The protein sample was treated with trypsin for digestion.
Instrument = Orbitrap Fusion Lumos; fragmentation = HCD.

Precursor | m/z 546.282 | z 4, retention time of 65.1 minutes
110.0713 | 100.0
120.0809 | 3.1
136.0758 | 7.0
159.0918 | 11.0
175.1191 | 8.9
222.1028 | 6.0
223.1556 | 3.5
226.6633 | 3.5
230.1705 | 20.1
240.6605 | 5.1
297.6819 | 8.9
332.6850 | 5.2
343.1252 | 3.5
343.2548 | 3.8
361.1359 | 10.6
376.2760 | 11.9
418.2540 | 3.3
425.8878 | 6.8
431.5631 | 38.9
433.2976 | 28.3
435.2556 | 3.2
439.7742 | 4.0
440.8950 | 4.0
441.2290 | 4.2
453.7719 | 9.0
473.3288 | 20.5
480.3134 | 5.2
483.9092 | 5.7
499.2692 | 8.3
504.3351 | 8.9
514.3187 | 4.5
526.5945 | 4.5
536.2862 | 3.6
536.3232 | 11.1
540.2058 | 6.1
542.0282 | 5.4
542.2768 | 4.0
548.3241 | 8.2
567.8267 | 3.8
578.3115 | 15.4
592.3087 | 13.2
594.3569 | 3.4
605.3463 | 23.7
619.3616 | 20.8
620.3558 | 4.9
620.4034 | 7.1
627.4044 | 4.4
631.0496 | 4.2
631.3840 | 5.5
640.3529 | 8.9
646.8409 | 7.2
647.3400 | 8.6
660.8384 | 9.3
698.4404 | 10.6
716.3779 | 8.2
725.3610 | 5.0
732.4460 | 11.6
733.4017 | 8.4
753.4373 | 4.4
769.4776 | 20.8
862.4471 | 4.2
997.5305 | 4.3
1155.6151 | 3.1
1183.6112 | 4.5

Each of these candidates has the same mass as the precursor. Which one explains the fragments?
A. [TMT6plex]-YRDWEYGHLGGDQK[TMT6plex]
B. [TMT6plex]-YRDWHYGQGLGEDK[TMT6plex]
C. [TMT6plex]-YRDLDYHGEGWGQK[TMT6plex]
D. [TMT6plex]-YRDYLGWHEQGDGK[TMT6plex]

Pick D, [TMT6plex]-YRDYLGWHEQGDGK[TMT6plex]. Matched b and y fragment ions: 7 for A, 3 for B, 3 for C and 16 for D.

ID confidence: very high, 99%
Identified fragments: H immonium 110.07, Y immonium 136.08, W immonium 159.09, intact tag 230.17, b(3)++ 332.69, y(1) 376.28, y(2) 433.30, b(8)+++ 440.90, b(8)+++ iso1 441.23, b(9)+++ 483.91, b(6)++ 499.27, b(10)+++ 526.59, prec-NH3++++ 542.03, prec-NH3++++ iso1 542.28, y(3) 548.32, b(7)++ 592.31, y(4) 605.35, b(3)-NH3 647.34, b(8)++ 660.84, y(5)-NH3 716.38, b(9)++ 725.36, y(5) 733.40, y(6) 862.45, b(6) 997.53, a(7) 1155.62, b(7) 1183.61
Further peaks fit a co-eluting peptide: [TMT6plex]-NIGIAAHIDAGK[TMT6plex], charge 3, m/z 546.66; its peaks: y(3) 504.34, b(3) 514.32, y(4) 619.36, b(4) 627.40, b(5) 698.44, y(5) 732.45, b(6) 769.48